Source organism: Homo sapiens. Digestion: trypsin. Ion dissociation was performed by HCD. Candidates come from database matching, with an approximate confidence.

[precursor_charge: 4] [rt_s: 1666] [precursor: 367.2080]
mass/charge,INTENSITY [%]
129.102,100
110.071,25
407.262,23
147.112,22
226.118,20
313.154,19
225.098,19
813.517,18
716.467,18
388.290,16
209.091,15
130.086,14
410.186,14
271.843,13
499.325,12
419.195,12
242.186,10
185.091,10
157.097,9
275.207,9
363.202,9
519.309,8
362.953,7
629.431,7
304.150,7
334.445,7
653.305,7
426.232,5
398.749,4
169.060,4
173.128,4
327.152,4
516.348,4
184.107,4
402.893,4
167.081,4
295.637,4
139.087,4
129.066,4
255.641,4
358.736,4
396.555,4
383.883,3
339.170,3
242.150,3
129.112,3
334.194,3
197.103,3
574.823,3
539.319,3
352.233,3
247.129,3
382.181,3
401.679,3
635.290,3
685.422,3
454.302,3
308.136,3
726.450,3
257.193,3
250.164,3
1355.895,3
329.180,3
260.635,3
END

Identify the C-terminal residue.
Lysine, i.e. K.

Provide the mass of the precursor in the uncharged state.
Subtract 1.00728 from the m/z and multiply the result by 4: 1464.803 Da.

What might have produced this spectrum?
DKGQSHPSLQLKK
Confidence: confident, 99%
Competing matches: n/a

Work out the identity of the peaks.
147.112 y1; 275.207 y2; 388.290 y3; 516.348 y4; 629.431 y5; 716.467 y6; 358.736 y6(2+); 813.517 y7; 407.262 y7(2+); 271.843 y7(3+); 519.309 y9(2+); 327.152 b6(2+); 419.195 b8(2+); 129.102 y1-H2O; 130.086 y1-NH3; 499.325 y4-NH3; 250.164 y4-NH3(2+); 398.749 y7-NH3(2+); 574.823 y10-NH3(2+); 226.118 b2-H2O; 635.290 b6-H2O; 410.186 b8-H2O(2+); 362.953 parent-NH3(4+); 157.097 internal-PS-CO; 167.081 internal-PS-H2O; 185.091 internal-PS; 197.103 internal-SH-CO; 225.098 internal-SH; 242.150 internal-LQ; 242.186 internal-LK; 329.180 internal-SLQ; 426.232 internal-PSLQ; 539.319 internal-PSLQL; 110.071 immonium H; 363.202 parent-NH3(4+)+i

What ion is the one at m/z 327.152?
You are looking at b6(2+) at m/z 327.152, which corresponds to the first 6 residues (DKGQSH), charge 2+.

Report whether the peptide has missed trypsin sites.
2 found, after K2 and K12.

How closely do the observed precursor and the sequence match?
The m/z calculates to 367.2085, so the error is -1.3 ppm.